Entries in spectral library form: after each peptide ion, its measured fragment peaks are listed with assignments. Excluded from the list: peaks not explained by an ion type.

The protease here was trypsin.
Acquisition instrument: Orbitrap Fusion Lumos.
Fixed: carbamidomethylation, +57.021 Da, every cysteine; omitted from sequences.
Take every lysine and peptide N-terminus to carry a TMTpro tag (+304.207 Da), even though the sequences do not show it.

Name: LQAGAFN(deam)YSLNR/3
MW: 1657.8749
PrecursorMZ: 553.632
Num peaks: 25
120.081 735 imm F
136.076 137 imm Y
175.119 131 y1
251.102 125 internal YS
263.102 75 internal FN(deam)
272.135 72 y2-NH3
305.214 147 cleaved tag
390.304 123 a1
402.245 92 y3
418.298 602 b1
489.277 502 y4
546.357 796 b2
617.393 177 b3
635.316 49 y5-NH3
652.340 790 y5
674.416 747 b4
717.458 218 a5
745.452 457 b5
749.358 61 y6-H2O
750.344 105 y6-NH3
767.366 999 y6
892.522 52 b6
914.434 378 y7
985.469 48 y8
1042.490 81 y9
Est. probability: 99%